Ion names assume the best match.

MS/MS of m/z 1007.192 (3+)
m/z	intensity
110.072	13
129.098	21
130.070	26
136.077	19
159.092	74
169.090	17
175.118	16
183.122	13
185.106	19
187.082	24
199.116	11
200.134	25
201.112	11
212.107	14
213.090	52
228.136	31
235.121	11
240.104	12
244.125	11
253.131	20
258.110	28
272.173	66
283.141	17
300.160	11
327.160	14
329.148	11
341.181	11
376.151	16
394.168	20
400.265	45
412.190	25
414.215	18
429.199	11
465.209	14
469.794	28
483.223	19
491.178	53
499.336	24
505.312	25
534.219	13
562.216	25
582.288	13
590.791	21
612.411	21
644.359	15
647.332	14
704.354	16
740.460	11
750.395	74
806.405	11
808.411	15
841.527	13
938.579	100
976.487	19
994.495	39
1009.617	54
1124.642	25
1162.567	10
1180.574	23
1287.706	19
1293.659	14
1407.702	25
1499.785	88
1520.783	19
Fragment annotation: 175.118 y1; 272.173 y2; 400.265 y3; 499.336 y4; 841.527 y7; 938.579 y8; 469.794 y8^2; 1009.617 y9; 505.312 y9^2; 1124.642 y10; 1287.706 y11; 644.359 y11^2; 1499.785 y13; 750.395 y13^2; 258.110 b3; 329.148 b4; 994.495 b11; 1180.574 b12; 590.791 b12^2; 1293.659 b13; 647.332 b13^2; 1407.702 b14; 704.354 b14^2; 1520.783 b15; 483.223 b6-H2O; 582.288 b7-H2O; 976.487 b11-H2O; 1162.567 b12-H2O; 228.136 int(LN); 376.151 int(PDY); 414.215 int(WLN); 491.178 int(PDYD); 562.216 int(PDYDA); 110.072 imm(H); 136.077 imm(Y); 159.092 imm(W)
Rank 1: EGAATAVSHGLWLNIPDYDAPTQLVKPR
How sure: 99%
Elemental formula: C136H211N37O41
Monoisotopic mass: 3018.5563 Da
Share of listed intensity explained: 70%
Backbone bonds with an ion: 16 of 27
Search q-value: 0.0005
Measured neutral mass: 3018.554 Da

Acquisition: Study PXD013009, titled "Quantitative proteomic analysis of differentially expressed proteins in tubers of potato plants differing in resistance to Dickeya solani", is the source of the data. Taxonomy: Solanum tuberosum. Conditions of this sample: material: tuber tissue. Digested with trypsin. The measurements were made on Q Exactive.